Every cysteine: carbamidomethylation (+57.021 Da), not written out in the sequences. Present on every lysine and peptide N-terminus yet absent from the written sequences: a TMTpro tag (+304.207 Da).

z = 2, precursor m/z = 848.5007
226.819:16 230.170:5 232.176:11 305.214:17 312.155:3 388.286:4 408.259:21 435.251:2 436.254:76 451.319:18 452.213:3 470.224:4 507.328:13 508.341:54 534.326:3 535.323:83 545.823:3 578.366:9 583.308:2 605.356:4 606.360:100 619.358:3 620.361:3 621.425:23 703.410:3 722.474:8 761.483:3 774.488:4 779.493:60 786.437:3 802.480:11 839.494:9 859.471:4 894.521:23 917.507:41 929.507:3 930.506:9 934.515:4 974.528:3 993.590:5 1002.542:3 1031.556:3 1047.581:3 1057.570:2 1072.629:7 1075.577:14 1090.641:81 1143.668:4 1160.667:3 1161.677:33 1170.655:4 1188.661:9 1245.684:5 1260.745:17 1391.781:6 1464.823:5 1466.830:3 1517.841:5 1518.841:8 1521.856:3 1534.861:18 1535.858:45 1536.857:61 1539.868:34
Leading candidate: MVAPVDGTIGK (high, 99%)
Modifications: only the fixed ones
Molecular formula: C63[13C]14H132N14[15N]4O21S
Calculated mass: 1694.9886 Da
Precursor error: -1.0 ppm
Explained intensity: 74%
Bond coverage: 10 of 10
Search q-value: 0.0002
Precursor neutral mass: 1694.987 Da
Order taken from the database: none
Fragment ions: 606.360 (b3); 535.323 (b2); 1090.641 (y8); 436.254 (b1); 779.493 (y5); 508.341 (y2); 917.507 (b6); 1161.677 (y9); 621.425 (y3); 894.521 (y6); 408.259 (a1); 451.319 (y1); 305.214 (intact tag); 1260.745 (y10); 1075.577 (b8); 507.328 (a2); 802.480 (b5); 839.494 (precursor-H2O(2+)); 1188.661 (b9); 578.366 (a3); 722.474 (y4); 1072.629 (y8-H2O); 993.590 (y7); 1245.684 (b10); 774.488 (a5); 1170.655 (b9-H2O); 470.224 (int(PVDGT)); 1143.668 (y9-H2O); 974.528 (b7); 703.410 (b4); 761.483 (y5-H2O); 312.155 (int(PVD)); 545.823 (y8(2+)); 1160.667 (a9); 1047.581 (a8); 583.308 (int(PVDGTI)); 1057.570 (b8-H2O)

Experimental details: Proteolysis was carried out with trypsin. The instrument in this experiment was Orbitrap Fusion Lumos.